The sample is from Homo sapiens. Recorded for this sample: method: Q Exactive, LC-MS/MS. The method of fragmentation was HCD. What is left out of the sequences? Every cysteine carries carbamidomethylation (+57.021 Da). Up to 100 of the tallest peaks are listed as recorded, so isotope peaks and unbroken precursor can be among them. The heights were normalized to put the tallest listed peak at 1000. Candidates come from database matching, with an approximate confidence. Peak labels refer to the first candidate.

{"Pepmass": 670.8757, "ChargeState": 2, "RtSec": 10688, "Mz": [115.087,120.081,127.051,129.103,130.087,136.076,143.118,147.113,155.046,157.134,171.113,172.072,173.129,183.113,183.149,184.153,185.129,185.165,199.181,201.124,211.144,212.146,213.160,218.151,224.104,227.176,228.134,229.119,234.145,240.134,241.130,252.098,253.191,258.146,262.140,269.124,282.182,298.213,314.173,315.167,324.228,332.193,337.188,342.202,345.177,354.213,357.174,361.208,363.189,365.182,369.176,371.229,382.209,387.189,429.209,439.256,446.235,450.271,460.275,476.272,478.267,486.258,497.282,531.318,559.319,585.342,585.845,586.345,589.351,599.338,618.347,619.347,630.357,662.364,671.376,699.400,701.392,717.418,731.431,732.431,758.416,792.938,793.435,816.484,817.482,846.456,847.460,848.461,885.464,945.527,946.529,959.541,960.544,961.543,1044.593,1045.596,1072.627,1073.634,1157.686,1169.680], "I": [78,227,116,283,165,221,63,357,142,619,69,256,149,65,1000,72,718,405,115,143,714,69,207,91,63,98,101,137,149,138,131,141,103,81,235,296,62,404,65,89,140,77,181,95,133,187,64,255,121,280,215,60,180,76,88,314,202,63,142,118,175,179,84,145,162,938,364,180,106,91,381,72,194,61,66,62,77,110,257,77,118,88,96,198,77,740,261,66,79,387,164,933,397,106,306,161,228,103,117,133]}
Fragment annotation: 147.113 [y1], 262.140 [y2], 361.208 [y3], 460.275 [y4], 531.318 [y5], 618.347 [y6], 731.431 [y7], 846.456 [y8], 959.541 [y9], 1072.627 [y10], 1169.680 [y11], 585.342 [y11++], 172.072 [b2], 269.124 [b3], 382.209 [b4], 129.103 [y1-H2O], 130.087 [y1-NH3], 155.046 [b2-NH3], 252.098 [b3-NH3], 365.182 [b4-NH3], 478.267 [b5-NH3], 241.130 [a3], 354.213 [a4], 662.364 [parent-NH3++], 240.134 [SAV-H2O internal], 258.146 [SAV internal], 314.173 [VVD internal], 324.228 [PLL internal], 342.202 [LLD internal], 371.229 [ISAV internal], 387.189 [DISA internal], 439.256 [PLLD internal], 585.845 [y11++ 13C], 586.345 [y11++ 13C2], 619.347 [y6 13C], 732.431 [y7 13C], 847.460 [y8 13C], 848.461 [y8 13C2], 960.544 [y9 13C], 961.543 [y9 13C2], 1073.634 [y10 13C]
Best hit: GNPLLDISAVVDK - 0.99
Mods: none
Calculated monoisotopic mass: 1339.7347 Da
Error: +1.6 ppm
Share of listed intensity explained: 48%
Bond coverage: 11 of 12
Protein match: Adenosine kinase (ADK, P55263)
Protein positions: 30-42
Taxon: Homo sapiens
Residues whose order the peaks leave open: G1-N2